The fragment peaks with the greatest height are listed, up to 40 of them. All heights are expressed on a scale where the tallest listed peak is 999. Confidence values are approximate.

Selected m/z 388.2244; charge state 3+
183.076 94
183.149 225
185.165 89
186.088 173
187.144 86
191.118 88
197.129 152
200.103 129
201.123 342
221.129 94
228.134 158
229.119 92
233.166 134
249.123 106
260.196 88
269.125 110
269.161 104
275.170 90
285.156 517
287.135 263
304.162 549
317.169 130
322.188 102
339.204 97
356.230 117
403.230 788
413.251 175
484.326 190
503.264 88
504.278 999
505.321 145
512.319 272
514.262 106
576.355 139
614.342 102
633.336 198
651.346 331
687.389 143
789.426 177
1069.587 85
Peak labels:
304.16: y2 +ER
403.23: y3 +V
504.28: y4 +T
651.35: y5 +F
356.23: b3 +KVQ
413.25: b4 +G
512.32: b5 +V
287.14: y2-NH3
633.34: y5-H2O
317.17: y5-H2O²⁺
789.43: y7-H2O
339.20: b3-NH3
484.33: a5
186.09: int(QG)
201.12: int(TV)
221.13: int(FT-CO)
228.13: int(VQ)
229.12: int(VE)
249.12: int(FT)
285.16: int(VQG)
Top candidate: KVQGVFTVER, secure
Modifications: none; Monoisotopic mass: 1161.6506 Da; Mass error: +0.7 ppm; Bonds covered: 6 of 9; Protein: GTP pyrophosphokinase (relA, Q8KC80); Taxon: Chlorobaculum tepidum; Order taken from the database: K1-Q3, E9-R10

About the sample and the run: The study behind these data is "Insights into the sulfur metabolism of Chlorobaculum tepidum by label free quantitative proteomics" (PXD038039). This sample is of Chlorobaculum tepidum TLS origin. Recorded for this sample: material: extracellular sulfur globules; time: 40 hours post incubation. The peptides come from proteins digested with trypsin. Fragmented by HCD.